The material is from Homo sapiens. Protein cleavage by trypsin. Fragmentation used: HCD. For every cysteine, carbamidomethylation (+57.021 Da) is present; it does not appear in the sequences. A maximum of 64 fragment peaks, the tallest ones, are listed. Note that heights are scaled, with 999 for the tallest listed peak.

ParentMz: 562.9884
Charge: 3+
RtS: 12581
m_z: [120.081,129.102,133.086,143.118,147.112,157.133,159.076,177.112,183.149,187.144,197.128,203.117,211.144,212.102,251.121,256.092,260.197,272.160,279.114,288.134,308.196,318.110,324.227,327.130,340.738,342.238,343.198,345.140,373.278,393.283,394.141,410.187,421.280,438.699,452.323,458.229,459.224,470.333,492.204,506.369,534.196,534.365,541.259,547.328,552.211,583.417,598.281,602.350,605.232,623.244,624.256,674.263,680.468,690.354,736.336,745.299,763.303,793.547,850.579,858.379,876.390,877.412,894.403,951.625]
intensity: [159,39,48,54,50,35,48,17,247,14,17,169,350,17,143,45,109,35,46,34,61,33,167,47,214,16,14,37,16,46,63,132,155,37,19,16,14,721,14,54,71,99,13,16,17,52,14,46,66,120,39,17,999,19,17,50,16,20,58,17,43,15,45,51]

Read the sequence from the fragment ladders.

Precursor m/z 562.9884, charge 3+, neutral mass 1685.943 Da.

With water plus a proton (19.018) as the starting point, the y ladder from the C-terminus reads:
y1 147.112: +128.094 = K
y2 260.197: +113.085 = L/I
y3 373.278: +113.081 = L/I
y4 470.333: +97.055 = P
y5 583.417: +113.084 = L/I
y6 680.468: +97.051 = P
y7 793.547: +113.079 = L/I
y8 850.579: +57.032 = G
y9 951.625: +101.046 = T
What is left from the last y ion to MH+: 735.33 = an unassigned stretch

Series: b; read from: N-terminus; start: a proton (1.007):
b2 279.114: +278.107 = a gap, perhaps D + Y, or F + M
b3 394.141: +115.027 = D
b5 552.211: +158.070 = a gap, perhaps A + S, or G + T
b6 623.244: +71.033 = A
b7 736.336: +113.092 = L/I
b9 894.403: +158.067 = a gap, perhaps A + S, or G + T

Together the steps give [278.107 Da]D[158.070 Da]ALTGLPLPLLK, with each open stretch written as its mass. L is written for L/I.

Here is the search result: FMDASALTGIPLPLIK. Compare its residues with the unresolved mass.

FM weighs 278.109, for the gap of 278.107.
AS weighs 158.069, for the gap of 158.070.
Whole peptide: calculated 1685.943 Da, measured 1685.943.

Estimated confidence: firm, 99%
Annotation: 120.081 imm F; 129.102 y1-H2O; 147.112 y1; 159.076 AS internal; 183.149 IP-CO internal; 187.144 y3^2; 211.144 IP internal; 251.121 a2; 260.197 y2; 272.160 SAL internal; 279.114 b2; 308.196 PLP internal; 318.110 MDA internal; 324.227 IPL internal; 340.738 y6^2; 343.198 ASAL internal; 345.140 DASA internal; 373.278 y3; 394.141 b3; 421.280 IPLP internal; 452.323 y4-H2O; 470.333 y4; 534.196 b5-H2O; 534.365 PLPLI internal; 552.211 b5; 583.417 y5; 605.232 b6-H2O; 623.244 b6; 680.468 y6; 736.336 b7; 793.547 y7; 850.579 y8; 876.390 b9-H2O; 894.403 b9; 951.625 y9